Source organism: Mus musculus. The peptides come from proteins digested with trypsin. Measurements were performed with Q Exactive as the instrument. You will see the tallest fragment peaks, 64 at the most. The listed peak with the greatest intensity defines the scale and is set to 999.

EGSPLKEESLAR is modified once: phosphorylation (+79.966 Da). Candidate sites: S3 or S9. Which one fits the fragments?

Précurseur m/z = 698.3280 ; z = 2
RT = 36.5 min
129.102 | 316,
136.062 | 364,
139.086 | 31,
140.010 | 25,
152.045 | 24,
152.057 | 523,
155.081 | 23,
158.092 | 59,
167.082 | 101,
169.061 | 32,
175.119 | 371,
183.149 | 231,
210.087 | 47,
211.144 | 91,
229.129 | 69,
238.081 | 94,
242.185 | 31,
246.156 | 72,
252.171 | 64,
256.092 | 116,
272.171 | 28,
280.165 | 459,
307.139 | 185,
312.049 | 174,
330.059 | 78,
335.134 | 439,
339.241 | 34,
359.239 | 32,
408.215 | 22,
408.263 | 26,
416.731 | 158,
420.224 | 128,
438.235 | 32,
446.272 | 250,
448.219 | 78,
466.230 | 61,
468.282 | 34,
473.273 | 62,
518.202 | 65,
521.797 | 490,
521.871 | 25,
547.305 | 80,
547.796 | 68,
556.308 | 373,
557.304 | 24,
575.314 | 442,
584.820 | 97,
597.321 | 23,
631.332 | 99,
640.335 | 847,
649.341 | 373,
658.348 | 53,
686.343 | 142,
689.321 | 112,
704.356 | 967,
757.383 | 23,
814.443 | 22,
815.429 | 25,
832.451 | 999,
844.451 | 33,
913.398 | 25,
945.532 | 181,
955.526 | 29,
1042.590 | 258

The modification lies on S3, hence EGS(+79.97)PLKEESLAR. y9++ at 521.797, y6 at 704.356 and y7 at 832.451 can be matched with the modification on S3, but not with it on S9.

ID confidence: 99%
Ion assignments: 175.119 (y1 +R), 246.156 (y2 +A), 359.239 (y3 +L), 446.272 (y4 +S), 575.314 (y5 +E), 704.356 (y6 +E), 832.451 (y7 +K), 416.731 (y7++), 945.532 (y8 +L), 473.273 (y8++), 1042.590 (y9 +P), 521.797 (y9++), 158.092 (y1-NH3), 229.129 (y2-NH3), 557.304 (y5-H2O), 686.343 (y6-H2O), 814.443 (y7-H2O), 815.429 (y7-NH3), 408.215 (y7-NH3++), 556.308 (y10-H3PO4++), 584.820 (y11-H3PO4++), 169.061 (b2-H2O), 256.092 (b3-H3PO4), 466.230 (b5-H3PO4), 649.341 (prec-H3PO4++), 689.321 (prec-H2O++), 183.149 (int. PL-CO), 211.144 (int. PL), 242.185 (int. LK), 339.241 (int. PLK), 468.282 (int. PLKE), 597.321 (int. PLKEE)